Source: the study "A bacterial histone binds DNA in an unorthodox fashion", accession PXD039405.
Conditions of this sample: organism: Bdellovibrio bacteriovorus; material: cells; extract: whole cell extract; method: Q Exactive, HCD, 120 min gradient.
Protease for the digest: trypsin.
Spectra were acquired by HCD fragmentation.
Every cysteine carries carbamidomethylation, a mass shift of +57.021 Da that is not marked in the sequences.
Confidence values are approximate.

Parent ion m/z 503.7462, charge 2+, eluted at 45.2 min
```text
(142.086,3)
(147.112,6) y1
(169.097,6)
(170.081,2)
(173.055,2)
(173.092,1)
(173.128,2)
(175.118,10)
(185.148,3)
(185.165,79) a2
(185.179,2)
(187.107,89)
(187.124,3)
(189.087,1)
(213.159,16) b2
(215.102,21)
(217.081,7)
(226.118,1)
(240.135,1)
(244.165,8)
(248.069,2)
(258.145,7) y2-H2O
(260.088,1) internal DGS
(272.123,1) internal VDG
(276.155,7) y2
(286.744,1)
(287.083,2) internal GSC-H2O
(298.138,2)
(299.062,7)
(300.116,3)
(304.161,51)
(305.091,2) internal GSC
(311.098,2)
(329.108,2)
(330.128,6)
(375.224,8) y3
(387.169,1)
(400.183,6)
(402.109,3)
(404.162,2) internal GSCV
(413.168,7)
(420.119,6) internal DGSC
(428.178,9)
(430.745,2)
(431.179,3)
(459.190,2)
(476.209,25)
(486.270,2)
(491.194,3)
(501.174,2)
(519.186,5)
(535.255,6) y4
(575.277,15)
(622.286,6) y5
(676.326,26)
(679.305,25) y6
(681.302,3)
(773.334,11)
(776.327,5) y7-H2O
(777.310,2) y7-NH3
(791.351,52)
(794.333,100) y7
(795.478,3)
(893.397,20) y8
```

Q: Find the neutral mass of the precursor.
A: With 1.00728 as the proton mass, (m/z − 1.00728) × 2 = 1005.478 Da.

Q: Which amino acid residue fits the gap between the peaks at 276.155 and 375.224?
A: The gap equals 99.069 and corresponds to valine (V), which has a residue mass of 99.068.

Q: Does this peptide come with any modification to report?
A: None.

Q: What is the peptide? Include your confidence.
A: LVDGSCVEK (prob. 0.99)
Another precursor seems to contribute: DVDTVGDER, 2+, precursor 503.23. Ions: y1 175.12, b2 215.10, y2 304.16, b3 330.13, b4 431.18, y4 476.21, y5 575.28, y6 676.33, y7 791.35